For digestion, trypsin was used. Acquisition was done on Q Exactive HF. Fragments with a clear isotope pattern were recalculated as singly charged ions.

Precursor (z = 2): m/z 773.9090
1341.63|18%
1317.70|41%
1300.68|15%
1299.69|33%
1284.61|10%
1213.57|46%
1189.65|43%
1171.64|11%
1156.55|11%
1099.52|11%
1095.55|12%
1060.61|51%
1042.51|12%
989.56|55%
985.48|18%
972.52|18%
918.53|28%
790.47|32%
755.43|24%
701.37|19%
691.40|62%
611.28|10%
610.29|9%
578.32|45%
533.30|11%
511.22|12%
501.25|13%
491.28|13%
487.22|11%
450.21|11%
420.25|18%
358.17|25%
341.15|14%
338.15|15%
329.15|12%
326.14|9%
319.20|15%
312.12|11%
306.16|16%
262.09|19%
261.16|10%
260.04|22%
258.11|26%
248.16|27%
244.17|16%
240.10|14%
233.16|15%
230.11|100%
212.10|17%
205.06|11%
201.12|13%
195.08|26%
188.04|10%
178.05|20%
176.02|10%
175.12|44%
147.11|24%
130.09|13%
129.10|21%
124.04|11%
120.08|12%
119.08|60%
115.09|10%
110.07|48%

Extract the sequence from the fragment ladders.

The precursor's neutral mass is 1545.803 Da, given m/z 773.9090 and charge 2+.

The y-ion series, read from the C-terminus, with a start of 19.018 (water plus a proton):
y1 147.11: +128.09 = K
y2 248.16: +101.05 = T
y3 319.20: +71.04 = A
y4 420.25: +101.05 = T
y5 491.28: +71.03 = A
y6 578.32: +87.04 = S
y7 691.40: +113.08 = L/I
y8 790.47: +99.07 = V
y9 918.53: +128.06 = Q
y10 989.56: +71.03 = A
y11 1060.61: +71.05 = A
y12 1189.65: +129.04 = E
y13 1317.70: +128.05 = Q
Delta mass, final y ion to intact peptide (MH+): 229.11 = a gap that could be Q + T

b series from the N-terminal end, starting value H+ (1.007):
b2 230.11: +229.10 = a gap that could be Q + T
b3 358.17: +128.06 = Q
b4 487.22: +129.05 = E

From these steps alone: [229.10 Da]QEAAQVLSATATK. Mass does not tell L from I, so L stands for either.

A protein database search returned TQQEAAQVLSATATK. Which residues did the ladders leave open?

TQ accounts for the 229.10 gap (calc. 229.106).
The whole peptide comes to 1545.800 Da, against 1545.803 measured.

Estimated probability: 0.99
What each peak is: y1-18 at 129.10, y1-17 at 130.09, y1 at 147.11, internal LS at 201.12, b2-18 at 212.10, b2 at 230.11, internal QE-18 at 240.10, y2 at 248.16, internal QE at 258.11, y3 at 319.20, internal QEA at 329.15, b3-17 at 341.15, b3 at 358.17, y4 at 420.25, b4 at 487.22, y5 at 491.28, y6 at 578.32, b6-18 at 611.28, y7 at 691.40, y8 at 790.47, y9 at 918.53, y10 at 989.56, y11 at 1060.61, y12-18 at 1171.64, y12 at 1189.65, y13-18 at 1299.69, y13-17 at 1300.68, y13 at 1317.70